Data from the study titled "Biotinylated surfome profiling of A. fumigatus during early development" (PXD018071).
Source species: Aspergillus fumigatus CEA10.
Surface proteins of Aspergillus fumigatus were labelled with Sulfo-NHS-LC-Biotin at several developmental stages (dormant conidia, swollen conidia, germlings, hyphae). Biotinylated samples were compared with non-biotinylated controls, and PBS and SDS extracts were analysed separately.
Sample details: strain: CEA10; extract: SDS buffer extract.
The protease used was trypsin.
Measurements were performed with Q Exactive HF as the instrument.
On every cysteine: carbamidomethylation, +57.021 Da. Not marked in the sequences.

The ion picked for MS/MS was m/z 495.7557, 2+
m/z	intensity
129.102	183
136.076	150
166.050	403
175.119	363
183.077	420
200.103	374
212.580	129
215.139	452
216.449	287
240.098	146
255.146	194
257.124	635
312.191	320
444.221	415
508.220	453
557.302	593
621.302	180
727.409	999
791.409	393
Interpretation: AQGLIGM[Oxidation]ER
Probability correct: 99%
PTMs: oxidation on M7
Theoretical neutral mass: 989.4964 Da
Precursor mass error: +0.4 ppm
Share of listed intensity explained: 70%
Backbone bonds with an ion: 5 of 8
Source protein: Nephrocystin 3-like N-terminal domain-containing protein (KXV57_000471, A0A9P8N8D5)
Observed mass: 989.497 Da
Assigned peaks:
129.102	183	?
136.076	150	?
166.050	403	?
175.119	363	y1
183.077	420	b2-NH3
200.103	374	b2
212.580	129	?
215.139	452	?
216.449	287	?
240.098	146	b3-NH3
255.146	194	?
257.124	635	b3
312.191	320	?
444.221	415	y4-CH4SO
508.220	453	y4
557.302	593	y5-CH4SO
621.302	180	y5
727.409	999	y7-CH4SO
791.409	393	y7